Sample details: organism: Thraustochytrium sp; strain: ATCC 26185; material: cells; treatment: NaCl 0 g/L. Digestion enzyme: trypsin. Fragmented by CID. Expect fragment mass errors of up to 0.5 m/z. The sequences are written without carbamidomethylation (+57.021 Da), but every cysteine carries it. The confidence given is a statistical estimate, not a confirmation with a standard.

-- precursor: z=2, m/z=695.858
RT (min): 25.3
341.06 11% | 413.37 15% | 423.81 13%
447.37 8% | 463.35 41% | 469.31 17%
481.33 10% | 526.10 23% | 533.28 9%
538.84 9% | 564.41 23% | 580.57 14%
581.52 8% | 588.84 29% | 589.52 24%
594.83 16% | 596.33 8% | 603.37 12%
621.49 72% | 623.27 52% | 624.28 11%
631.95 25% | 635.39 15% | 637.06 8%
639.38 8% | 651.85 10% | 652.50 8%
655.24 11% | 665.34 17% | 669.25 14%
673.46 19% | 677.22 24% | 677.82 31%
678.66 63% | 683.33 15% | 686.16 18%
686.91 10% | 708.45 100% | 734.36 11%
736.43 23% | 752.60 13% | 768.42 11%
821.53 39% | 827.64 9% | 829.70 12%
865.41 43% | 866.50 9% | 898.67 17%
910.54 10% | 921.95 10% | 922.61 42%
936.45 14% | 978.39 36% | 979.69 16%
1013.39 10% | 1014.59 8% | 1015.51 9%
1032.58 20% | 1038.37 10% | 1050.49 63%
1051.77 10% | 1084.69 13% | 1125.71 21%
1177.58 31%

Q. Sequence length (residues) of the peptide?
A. Length: 14 residues.

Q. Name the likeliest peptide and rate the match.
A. IAGVQTLSGTGACR
ID confidence: 0.99

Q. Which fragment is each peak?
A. 463.35 [y_4] | 564.41 [y_5] | 621.49 [y_6] | 708.45 [y_7] | 821.53 [y_8] | 922.61 [y_9] | 1050.49 [y_10] | 526.10 [y_10(2+)] | 639.38 [y_13(2+)] | 469.31 [b_5] | 827.64 [b_9] | 603.37 [y_6-18] | 1032.58 [y_10-18] | 752.60 [b_8-18] | 910.54 [b_10-18]